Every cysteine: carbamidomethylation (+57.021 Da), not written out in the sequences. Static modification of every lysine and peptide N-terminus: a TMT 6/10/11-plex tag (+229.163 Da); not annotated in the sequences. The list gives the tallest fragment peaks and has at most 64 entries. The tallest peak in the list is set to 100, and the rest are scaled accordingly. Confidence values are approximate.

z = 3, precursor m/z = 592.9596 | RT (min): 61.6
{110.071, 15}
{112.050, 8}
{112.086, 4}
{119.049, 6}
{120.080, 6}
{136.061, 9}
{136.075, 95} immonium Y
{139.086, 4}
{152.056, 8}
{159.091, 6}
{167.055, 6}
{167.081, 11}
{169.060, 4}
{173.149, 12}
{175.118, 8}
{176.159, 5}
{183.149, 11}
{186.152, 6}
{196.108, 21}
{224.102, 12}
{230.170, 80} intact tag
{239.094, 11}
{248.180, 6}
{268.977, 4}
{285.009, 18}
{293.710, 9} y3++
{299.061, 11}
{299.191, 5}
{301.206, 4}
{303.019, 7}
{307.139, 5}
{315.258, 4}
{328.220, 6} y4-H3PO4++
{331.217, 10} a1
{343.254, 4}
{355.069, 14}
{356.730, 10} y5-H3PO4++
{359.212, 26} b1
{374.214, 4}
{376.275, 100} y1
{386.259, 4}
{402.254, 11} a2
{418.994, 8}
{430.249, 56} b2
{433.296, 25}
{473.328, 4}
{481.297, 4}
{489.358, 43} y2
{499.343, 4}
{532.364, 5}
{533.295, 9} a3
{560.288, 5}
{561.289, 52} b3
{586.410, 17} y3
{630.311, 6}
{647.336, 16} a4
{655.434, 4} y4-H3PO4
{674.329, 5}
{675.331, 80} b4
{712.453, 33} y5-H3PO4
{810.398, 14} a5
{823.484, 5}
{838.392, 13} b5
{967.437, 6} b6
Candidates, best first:
1. EAMNYEGS[+79.9663]PIK, 99%
Modifications: phosphorylation on S8
Chemical formula: C69[13C]8H124N15[15N]2O26PS
Error: -0.1 ppm
Share of listed intensity explained: 67%
Cleavages seen: 9 of 10
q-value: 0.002
Source protein: Nucleophosmin (NPM1, P06748)
Location: 63-73
Protein's organism: Homo sapiens
Neutral mass: 1775.857 Da
Cleavage: one end was not made by the enzyme

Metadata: The sample under study is from Homo sapiens. Digestion of the proteins employed trypsin. Measurements were performed with Q Exactive as the instrument.